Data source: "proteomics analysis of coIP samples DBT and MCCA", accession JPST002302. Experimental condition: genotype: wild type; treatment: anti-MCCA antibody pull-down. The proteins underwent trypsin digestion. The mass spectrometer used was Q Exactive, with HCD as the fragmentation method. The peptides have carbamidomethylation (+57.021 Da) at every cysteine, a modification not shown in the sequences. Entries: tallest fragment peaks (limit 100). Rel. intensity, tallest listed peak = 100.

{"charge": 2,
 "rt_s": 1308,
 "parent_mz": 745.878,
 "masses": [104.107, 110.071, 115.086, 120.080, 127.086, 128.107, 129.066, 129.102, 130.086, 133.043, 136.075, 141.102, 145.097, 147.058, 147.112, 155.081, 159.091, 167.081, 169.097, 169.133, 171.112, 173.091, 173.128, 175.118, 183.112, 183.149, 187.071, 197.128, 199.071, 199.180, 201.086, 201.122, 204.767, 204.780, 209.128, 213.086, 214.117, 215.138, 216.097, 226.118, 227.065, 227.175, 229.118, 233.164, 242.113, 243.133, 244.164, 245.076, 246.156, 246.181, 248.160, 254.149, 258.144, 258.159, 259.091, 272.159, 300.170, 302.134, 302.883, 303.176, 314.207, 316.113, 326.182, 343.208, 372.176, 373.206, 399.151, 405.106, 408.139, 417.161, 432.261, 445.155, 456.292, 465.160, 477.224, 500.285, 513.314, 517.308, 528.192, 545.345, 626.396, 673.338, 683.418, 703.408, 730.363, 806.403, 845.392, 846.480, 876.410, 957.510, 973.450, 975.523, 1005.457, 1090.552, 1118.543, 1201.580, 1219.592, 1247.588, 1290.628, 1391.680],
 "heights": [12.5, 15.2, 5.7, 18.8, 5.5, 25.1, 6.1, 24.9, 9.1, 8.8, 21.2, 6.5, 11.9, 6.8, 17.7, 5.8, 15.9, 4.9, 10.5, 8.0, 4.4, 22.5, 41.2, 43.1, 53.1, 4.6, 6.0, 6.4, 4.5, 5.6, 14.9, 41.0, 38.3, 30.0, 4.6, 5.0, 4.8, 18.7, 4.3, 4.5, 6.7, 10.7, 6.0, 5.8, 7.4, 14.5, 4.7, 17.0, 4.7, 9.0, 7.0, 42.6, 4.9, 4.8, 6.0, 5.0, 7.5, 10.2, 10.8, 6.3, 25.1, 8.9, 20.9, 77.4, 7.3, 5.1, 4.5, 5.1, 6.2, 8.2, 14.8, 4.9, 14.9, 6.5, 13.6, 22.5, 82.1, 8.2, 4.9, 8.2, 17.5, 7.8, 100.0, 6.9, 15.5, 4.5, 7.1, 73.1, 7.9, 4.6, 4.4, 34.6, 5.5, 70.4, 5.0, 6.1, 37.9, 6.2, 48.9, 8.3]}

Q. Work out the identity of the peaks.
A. y1 +R = 175.118; y2 +A = 246.156; y3 +P = 343.208; y4 +L = 456.292; y5 +G = 513.314; y6 +I = 626.396; y7 +G = 683.418; y8 +Y = 846.480; y9 +E = 975.523; y10 +N[Deamidated] = 1090.552; y11 +E = 1219.592; y12 +A = 1290.628; y13 +T = 1391.680; b2 +VT = 201.122; b3 +A = 272.159; y3-NH3 = 326.182; y9-H2O = 957.510; y11-H2O = 1201.580; b2-H2O = 183.112; b3-H2O = 254.149; a2 = 173.128; a3 = 244.164; int(PA-CO) = 141.102; int(TA-CO) = 145.097; int(TA-H2O) = 155.081; int(PA) = 169.097; int(GI) = 171.112; int(TA) = 173.091; int(AE) = 201.086; int(EN[Deamidated]-H2O) = 227.065; int(EN[Deamidated]) = 245.076; int(TAE) = 302.134; int(AEN[Deamidated]) = 316.113; int(N[Deamidated]EY) = 408.139; int(TAEN[Deamidated]) = 417.161; int(AEN[Deamidated]E) = 445.155; int(N[Deamidated]EYG) = 465.160; Y immonium = 136.075

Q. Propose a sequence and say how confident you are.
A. VTAEN[Deamidated]EYGIGLPAR (prob. 99%)

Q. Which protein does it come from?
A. Titin (Ttn, A2ASS6), residues 24896 to 24909.

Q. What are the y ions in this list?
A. y1, y2, y3, y4, y5, y6, y7, y8, y9, y10, y11, y12 and y13.

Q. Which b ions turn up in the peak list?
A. b2 and b3.